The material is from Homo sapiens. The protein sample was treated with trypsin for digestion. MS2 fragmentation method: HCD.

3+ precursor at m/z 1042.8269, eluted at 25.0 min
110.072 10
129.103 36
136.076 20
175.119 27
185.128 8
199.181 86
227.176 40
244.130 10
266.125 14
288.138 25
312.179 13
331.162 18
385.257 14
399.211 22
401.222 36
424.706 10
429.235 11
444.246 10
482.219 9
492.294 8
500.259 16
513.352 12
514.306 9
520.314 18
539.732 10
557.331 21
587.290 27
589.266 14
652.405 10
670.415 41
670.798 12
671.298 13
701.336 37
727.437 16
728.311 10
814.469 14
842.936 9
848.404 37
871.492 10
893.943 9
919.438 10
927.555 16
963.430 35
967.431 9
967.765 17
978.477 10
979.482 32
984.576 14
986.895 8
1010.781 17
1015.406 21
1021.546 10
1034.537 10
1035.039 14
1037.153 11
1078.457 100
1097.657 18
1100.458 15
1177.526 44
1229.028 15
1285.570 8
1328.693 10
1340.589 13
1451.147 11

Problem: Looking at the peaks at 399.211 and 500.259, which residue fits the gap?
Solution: That is a gap of 101.048, so it matches threonine (T) (residue mass 101.048).

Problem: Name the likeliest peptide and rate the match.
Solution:
  LISDKIGSLGLGTGEDDDYVDDFNSTSHR	0.99

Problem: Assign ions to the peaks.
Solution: 175.119 = y1 | 312.179 = y2 | 399.211 = y3 | 500.259 = y4 | 587.290 = y5 | 701.336 = y6 | 848.404 = y7 | 424.706 = y7++ | 963.430 = y8 | 482.219 = y8++ | 1078.457 = y9 | 539.732 = y9++ | 1177.526 = y10 | 589.266 = y10++ | 1340.589 = y11 | 670.798 = y11++ | 728.311 = y12++ | 986.895 = y17++ | 1015.406 = y18++ | 1100.458 = y20++ | 1229.028 = y23++ | 1285.570 = y24++ | 967.431 = y27+++ | 227.176 = b2 | 429.235 = b4 | 557.331 = b5 | 670.415 = b6 | 727.437 = b7 | 814.469 = b8 | 927.555 = b9 | 984.576 = b10 | 1097.657 = b11 | 893.943 = b18++ | 652.405 = b6-H2O | 199.181 = a2 | 1037.153 = parent-NH3+++ | 244.130 = internal DK | 331.162 = internal SDK | 444.246 = internal ISDK | 110.072 = H immonium | 136.076 = Y immonium | 671.298 = y11++ isotope | 967.765 = y27+++ isotope